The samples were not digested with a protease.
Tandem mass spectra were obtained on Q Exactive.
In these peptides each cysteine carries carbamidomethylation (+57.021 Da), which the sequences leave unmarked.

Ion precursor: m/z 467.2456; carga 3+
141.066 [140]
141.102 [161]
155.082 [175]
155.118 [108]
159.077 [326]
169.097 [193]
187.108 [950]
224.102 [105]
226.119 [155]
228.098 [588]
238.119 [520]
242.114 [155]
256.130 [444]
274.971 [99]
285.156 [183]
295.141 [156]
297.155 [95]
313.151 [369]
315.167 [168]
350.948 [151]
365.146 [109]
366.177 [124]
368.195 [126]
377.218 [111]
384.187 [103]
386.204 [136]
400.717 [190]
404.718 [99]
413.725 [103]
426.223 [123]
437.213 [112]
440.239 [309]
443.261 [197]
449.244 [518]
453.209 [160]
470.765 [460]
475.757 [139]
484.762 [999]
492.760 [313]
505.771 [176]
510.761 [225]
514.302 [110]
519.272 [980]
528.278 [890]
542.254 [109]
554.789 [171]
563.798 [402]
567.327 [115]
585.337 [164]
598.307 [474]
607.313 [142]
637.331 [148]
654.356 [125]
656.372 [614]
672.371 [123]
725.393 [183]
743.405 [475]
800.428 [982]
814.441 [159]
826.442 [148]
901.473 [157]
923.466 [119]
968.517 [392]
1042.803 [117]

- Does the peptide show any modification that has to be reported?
  No modification to report.

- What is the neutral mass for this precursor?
  1398.715 Da, obtained as 3 × (m/z − 1.00728).

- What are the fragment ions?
  187.108,y2 +AP
315.167,b3 +KAD
443.261,b4 +K
514.302,b5 +A
585.337,b6 +A
656.372,b7 +A
743.405,b8 +S
800.428,b9 +G
400.717,b9 2+
449.244,b10 2+ +P
968.517,b11 +A
484.762,b11 2+
528.278,b12 2+ +S
563.798,b13 2+ +A
607.313,b14 2+ +S
169.097,y2-H2O
256.130,y3-H2O
297.155,b3-H2O
567.327,b6-H2O
725.393,b8-H2O
440.239,b10-H2O 2+
475.757,b11-H2O 2+
519.272,b12-H2O 2+
554.789,b13-H2O 2+
598.307,b14-H2O 2+
141.066,internal AS-H2O
155.082,internal GP
159.077,internal AS
224.102,internal SGP-H2O
226.119,internal GPA
242.114,internal SGP
313.151,internal ASGP
386.204,internal ADKA

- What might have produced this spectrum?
  * KADKAAASGPASASAP (confidence 99%)

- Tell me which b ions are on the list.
  b3, b4, b5, b6, b7, b8, b9, b10, b11, b12, b13 and b14.

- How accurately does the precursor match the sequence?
  The theoretical m/z is 467.2440, which gives an error of +3.3 ppm.